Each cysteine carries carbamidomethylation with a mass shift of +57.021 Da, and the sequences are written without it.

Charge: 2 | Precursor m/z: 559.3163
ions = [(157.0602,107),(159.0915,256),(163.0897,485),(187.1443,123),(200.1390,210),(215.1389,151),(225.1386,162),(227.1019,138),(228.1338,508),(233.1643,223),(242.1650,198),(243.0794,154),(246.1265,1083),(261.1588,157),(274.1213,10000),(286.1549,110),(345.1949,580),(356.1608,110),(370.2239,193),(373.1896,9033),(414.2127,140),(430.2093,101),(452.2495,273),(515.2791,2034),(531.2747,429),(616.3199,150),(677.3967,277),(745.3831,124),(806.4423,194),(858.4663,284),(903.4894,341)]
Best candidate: LTPEFLELR
Confidence: fairly high
Modifications: none
Elemental formula: C52H84N12O15
Calculated monoisotopic mass: 1116.6179 Da
Intensity explained: 5%
Precursor neutral mass: 1116.618 Da
Peak assignments: y7 = 903.4894, y5 = 677.3967, y7++ = 452.2495, y6 = 806.4423, b2 = 215.1389, a2 = 187.1443

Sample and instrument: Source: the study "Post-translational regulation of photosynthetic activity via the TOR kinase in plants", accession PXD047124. The material is from Nicotiana benthamiana. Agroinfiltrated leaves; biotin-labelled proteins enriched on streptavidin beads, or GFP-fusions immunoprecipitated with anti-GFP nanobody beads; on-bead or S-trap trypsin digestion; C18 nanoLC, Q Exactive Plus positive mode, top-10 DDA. Recorded for this sample: material: leaf. Digestion was done with trypsin. Fragmentation technique: HCD.